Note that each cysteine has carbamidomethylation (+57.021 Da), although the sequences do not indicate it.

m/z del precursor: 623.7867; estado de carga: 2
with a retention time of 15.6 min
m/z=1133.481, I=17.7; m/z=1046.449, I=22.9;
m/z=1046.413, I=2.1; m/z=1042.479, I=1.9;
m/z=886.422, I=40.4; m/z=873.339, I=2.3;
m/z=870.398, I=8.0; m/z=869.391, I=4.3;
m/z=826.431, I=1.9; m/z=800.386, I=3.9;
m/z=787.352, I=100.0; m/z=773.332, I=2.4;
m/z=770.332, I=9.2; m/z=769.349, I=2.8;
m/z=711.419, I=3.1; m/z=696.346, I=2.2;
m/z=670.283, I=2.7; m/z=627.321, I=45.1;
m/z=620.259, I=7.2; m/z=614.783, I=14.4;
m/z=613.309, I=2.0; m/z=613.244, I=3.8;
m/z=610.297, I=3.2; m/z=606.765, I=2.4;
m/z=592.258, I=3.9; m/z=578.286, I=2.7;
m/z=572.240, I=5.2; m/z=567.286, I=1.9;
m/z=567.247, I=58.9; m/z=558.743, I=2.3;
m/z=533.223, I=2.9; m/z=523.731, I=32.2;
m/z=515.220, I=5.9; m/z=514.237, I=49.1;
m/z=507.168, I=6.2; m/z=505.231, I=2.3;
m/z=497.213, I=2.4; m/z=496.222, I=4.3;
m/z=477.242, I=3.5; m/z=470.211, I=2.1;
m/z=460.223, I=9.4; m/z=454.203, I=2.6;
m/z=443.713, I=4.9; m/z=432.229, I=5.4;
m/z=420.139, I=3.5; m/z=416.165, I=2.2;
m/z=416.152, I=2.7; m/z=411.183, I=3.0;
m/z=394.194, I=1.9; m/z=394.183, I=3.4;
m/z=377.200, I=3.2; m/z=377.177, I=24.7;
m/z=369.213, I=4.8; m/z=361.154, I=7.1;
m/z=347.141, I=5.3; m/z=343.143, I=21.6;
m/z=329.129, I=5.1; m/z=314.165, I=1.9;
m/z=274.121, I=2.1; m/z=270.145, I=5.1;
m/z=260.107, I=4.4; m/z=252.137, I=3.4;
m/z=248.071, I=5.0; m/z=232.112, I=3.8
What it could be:
- LSCVCLHSDR, probability 99%
Mods: only the fixed ones
Chemical formula: C49H83N17O17S2
Calculated monoisotopic mass: 1245.5594 Da
Precursor mass error: -0.5 ppm
Bonds covered: 7 of 9
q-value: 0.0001
Precursor neutral mass: 1245.559 Da
Labelled peaks: y3 +SDR (377.177) | y4 +H (514.237) | y5 +L (627.321) | y5++ (314.165) | y6 +C (787.352) | y6++ (394.183) | y7 +V (886.422) | y7++ (443.713) | y8 +C (1046.449) | y8++ (523.731) | y9 +S (1133.481) | y9++ (567.247) | b3 +LSC (361.154) | b4 +V (460.223) | b5 +C (620.259) | b7 +LH (870.398) | y4-H2O (496.222) | y4-NH3 (497.213) | y5-NH3 (610.297) | y6-H2O (769.349) | y6-NH3 (770.332) | y7-NH3 (869.391) | y8-NH3++ (515.220) | b3-H2O (343.143) | b8-H2O++ (470.211) | a4 (432.229) | a5 (592.258) | parent-H2O++ (614.783) | int CV-CO (232.112) | int SC (248.071) | int CV (260.107) | int CL (274.121) | int SCV-H2O (329.129) | int SCV (347.141) | int CLH (411.183) | int CVC (420.139) | int SCVC (507.168) | int CVCL (533.223)

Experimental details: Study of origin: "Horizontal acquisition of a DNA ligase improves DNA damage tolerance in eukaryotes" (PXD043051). The biological material was derived from Adineta vaga. The sample: material: whole animal soluble protein extract. Digestion protease: trypsin. The instrument was timsTOF Pro.